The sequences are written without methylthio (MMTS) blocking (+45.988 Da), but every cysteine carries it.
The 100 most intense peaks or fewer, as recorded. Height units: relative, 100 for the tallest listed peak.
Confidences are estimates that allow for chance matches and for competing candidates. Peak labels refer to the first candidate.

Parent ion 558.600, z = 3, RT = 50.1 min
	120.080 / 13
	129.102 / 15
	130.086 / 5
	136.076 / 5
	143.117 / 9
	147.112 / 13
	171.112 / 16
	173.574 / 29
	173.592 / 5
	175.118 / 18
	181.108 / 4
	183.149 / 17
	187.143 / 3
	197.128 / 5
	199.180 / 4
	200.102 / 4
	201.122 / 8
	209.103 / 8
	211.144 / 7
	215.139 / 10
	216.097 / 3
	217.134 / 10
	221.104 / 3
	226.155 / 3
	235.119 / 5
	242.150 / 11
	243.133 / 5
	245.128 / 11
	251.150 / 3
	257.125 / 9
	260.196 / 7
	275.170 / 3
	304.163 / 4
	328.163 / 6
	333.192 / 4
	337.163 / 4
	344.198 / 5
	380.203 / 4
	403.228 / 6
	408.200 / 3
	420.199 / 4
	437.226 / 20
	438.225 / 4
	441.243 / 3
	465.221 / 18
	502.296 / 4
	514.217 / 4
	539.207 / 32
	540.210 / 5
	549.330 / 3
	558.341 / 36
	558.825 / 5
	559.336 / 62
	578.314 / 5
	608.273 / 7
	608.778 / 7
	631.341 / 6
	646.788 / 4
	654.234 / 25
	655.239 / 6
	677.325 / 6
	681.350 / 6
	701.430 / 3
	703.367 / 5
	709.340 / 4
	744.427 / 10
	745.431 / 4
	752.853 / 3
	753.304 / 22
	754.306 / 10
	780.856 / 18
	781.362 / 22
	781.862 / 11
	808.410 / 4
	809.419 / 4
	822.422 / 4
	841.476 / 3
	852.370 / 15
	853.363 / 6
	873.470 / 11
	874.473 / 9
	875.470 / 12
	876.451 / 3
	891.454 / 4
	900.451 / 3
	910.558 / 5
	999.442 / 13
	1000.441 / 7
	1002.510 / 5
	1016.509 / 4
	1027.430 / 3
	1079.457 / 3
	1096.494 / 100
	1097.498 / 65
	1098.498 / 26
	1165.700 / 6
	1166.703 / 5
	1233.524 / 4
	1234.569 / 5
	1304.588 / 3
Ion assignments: [(120.080, "Imm-F"), (143.117, "a2+"), (171.112, "b2+"), (175.118, "y1+"), (181.108, "internal AH-CO"), (200.102, "internal AQ"), (209.103, "internal AH"), (216.097, "internal SQ"), (217.134, "internal PF-CO"), (235.119, "internal HP"), (242.150, "b3+"), (245.128, "internal PF"), (257.125, "internal GAQ"), (328.163, "internal GAQA"), (337.163, "internal QAH"), (344.198, "internal PFV"), (408.200, "internal AQAH"), (441.243, "b5+"), (539.207, "y4+"), (540.210, "y4+ isotope"), (578.314, "b6+"), (608.273, "y10-H2O++"), (608.778, "y10-H2O++ isotope"), (654.234, "y5+"), (655.239, "y5+ isotope"), (753.304, "y6+"), (754.306, "y6+ isotope"), (780.856, "y14++"), (781.362, "y14++ isotope"), (781.862, "y14++ 2nd isotope"), (822.422, "b8+"), (852.370, "y7+"), (999.442, "y8+"), (1000.441, "y8+ isotope"), (1079.457, "y9-NH3+"), (1096.494, "y9+"), (1097.498, "y9+ isotope"), (1098.498, "y9+ 2nd isotope"), (1304.588, "y11+")]
ID: LGAQAHPFVVDCSQR [very high, 99%]
Theoretical neutral mass: 1672.7814 Da
Intensity explained: 53%
Cleavages seen: 12 of 14
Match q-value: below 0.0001
Neutral mass: 1672.778 Da
Order not shown by the fragments: C12-Q14

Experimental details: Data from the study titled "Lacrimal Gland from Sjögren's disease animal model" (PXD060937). The sample was prepared from Mus musculus. The sample: material: lacrimal gland; strain: NOR/LtJ (NOD-derived); health: Sjögren's disease model (dry eye); time: 38 weeks of age; extract: urea lysate, S-Trap tryptic digest. The digesting enzyme was trypsin. MS instrument: Orbitrap Fusion ETD | fragmentation: HCD.